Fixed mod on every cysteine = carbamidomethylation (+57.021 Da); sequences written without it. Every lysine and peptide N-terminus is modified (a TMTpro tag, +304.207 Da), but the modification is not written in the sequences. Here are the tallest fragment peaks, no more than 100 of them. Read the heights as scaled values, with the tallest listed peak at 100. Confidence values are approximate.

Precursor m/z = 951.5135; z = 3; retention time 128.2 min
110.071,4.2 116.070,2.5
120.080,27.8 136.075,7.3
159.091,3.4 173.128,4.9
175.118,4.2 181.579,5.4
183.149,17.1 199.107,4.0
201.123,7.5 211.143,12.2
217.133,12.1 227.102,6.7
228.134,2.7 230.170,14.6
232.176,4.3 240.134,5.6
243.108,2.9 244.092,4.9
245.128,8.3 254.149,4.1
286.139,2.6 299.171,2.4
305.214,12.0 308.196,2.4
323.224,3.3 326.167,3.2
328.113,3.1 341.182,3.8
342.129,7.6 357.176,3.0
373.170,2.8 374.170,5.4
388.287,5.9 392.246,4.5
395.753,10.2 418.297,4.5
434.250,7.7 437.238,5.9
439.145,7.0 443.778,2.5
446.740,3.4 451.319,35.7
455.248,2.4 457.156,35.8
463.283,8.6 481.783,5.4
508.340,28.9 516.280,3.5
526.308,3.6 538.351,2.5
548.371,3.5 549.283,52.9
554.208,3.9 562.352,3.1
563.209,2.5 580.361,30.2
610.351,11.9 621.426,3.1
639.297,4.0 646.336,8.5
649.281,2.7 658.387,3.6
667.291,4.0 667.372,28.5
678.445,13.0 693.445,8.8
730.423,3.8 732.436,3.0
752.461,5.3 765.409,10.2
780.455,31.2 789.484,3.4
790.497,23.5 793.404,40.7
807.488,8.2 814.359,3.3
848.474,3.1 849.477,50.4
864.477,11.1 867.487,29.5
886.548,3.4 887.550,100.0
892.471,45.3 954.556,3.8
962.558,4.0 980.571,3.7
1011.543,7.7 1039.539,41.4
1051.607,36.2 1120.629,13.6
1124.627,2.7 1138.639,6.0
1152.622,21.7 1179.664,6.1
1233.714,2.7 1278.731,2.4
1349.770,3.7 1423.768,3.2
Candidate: EDPFVFIPEDDPLFPPIEK
Probability correct: 0.99
Calculated monoisotopic mass: 2851.5181 Da | Precursor error: +0.2 ppm | Backbone bonds with an ion: 11 of 18 | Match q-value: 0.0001 | Species: Mus musculus
Annotation:
Imm-F	120.08
int. IP-CO	183.15
int. PE-CO	199.11
int. IP	211.14
int. PF-CO	217.13
int. PE	227.10
int. PF	245.13
tag ion	305.21
int. PPI	308.20
int. DDP	328.11
int. PED	342.13
y4^2	395.75
int. PPIE	437.24
y1	451.32
int. PEDD	457.16
b2	549.28
int. PEDDP	554.21
y2-H2O	562.35
y2	580.36
b3	646.34
int. PEDDPL	667.29
y3	693.45
a4	765.41
y4	790.50
b4	793.40
a5	864.48
y5	887.55
b5	892.47
a6	1011.54
b6	1039.54
a7	1124.63
b7	1152.62
Likely co-fragmented peptide: SAFGISIASIGDINQDGFQDIAVGAPFEGLGK, 4+, precursor 951.51. Ions: b2 463.28, y2 508.34, b3 610.35, y3 621.43, b4 667.37, y4 678.45, b5 780.46, y5 807.49, b6 867.49, y6 954.56, b7 980.57, b8 1051.61, b9 1138.64, y9 1179.66, y10 1278.73, y11 1349.77, b12 1423.77

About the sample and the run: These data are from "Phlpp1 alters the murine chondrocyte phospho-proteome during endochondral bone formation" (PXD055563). Source organism: Mus musculus. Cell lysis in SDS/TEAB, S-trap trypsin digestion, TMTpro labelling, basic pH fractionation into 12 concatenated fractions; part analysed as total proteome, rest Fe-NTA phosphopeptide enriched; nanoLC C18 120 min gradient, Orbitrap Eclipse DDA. Sample conditions: material: chondrocytes; extract: total protein (unenriched); fraction: 10. Enzyme used for proteolysis: trypsin.